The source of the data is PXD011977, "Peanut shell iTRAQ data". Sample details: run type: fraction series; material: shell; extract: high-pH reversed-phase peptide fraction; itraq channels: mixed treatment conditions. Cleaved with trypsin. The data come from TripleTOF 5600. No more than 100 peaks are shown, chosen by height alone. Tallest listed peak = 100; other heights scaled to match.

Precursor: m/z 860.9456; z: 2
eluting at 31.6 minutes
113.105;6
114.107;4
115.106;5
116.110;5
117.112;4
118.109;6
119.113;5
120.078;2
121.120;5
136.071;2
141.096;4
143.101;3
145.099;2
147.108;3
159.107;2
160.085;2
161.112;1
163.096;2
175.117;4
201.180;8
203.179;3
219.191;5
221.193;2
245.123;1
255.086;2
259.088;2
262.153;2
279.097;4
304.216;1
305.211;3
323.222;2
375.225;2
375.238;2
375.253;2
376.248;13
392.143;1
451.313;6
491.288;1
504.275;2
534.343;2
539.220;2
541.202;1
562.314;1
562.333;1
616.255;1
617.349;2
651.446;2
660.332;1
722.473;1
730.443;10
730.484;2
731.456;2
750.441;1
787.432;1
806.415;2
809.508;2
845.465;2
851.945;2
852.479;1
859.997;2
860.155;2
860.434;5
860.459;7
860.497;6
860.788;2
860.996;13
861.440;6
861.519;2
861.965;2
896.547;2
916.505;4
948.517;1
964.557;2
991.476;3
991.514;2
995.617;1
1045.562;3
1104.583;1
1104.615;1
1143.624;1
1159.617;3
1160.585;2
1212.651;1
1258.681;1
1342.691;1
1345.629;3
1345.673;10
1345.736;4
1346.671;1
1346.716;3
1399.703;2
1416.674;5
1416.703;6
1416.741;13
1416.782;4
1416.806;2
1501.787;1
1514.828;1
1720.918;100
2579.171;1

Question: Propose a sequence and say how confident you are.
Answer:
  [+304.2054]-AWNEADIIEISR (99%)

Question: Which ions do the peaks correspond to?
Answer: 113.105 -> reporter ion; 114.107 -> reporter ion; 115.106 -> reporter ion; 116.110 -> reporter ion; 117.112 -> reporter ion; 118.109 -> reporter ion; 119.113 -> reporter ion; 121.120 -> reporter ion; 175.117 -> y1; 245.123 -> y2-NH3; 262.153 -> y2; 305.211 -> tag ion; 375.238 -> y3; 376.248 -> b1; 504.275 -> y4; 534.343 -> a2; 562.333 -> b2; 730.443 -> y6; 845.465 -> y7; 851.945 -> parent-H2O^2; 916.505 -> y8; 991.476 -> b6; 1045.562 -> y9; 1104.583 -> b7; 1159.617 -> y10; 1345.673 -> y11; 1346.671 -> y11 13C; 1346.716 -> b9; 1720.918 -> parent

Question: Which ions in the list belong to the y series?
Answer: y1, y2, y3, y4, y6, y7, y8, y9, y10 and y11.

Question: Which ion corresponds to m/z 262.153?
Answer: The ion y2 gives the peak at m/z 262.153; it corresponds to the last 2 residues (SR), charge 1+.